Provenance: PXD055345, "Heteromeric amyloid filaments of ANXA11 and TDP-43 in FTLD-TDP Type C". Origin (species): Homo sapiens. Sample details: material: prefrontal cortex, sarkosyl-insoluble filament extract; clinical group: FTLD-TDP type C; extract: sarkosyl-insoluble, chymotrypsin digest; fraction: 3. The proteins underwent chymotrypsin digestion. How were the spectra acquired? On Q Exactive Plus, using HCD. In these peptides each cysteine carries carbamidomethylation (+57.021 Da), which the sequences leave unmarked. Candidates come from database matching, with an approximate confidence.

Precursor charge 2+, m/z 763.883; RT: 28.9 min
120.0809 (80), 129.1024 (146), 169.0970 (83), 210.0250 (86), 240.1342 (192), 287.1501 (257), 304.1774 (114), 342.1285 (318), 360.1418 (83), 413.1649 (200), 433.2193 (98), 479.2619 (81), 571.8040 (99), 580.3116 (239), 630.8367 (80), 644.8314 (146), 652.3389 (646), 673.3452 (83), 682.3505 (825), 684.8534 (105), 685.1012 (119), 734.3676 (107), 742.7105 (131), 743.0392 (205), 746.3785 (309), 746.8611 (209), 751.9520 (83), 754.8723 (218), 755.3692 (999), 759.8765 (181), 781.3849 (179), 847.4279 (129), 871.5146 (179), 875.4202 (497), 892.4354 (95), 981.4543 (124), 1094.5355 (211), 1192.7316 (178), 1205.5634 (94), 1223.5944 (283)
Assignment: FRELAEEKREGY 0.99
Molecular formula: C67H103N19O22 | Intensity explained: 57% | Bonds covered: 8 of 11 | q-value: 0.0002
Annotated peaks: 120.0809 imm(F); 287.1501 b2-NH3; 304.1774 b2; 433.2193 b3; 571.8040 b9-NH3++; 580.3116 b9++; 644.8314 b10++; 652.3389 y5; 673.3452 b11++; 746.3785 b6; 754.8723 prec-H2O++; 755.3692 prec-NH3++; 781.3849 y6; 847.4279 a7; 875.4202 b7; 981.4543 y8; 1094.5355 y9; 1205.5634 y10-H2O; 1223.5944 y10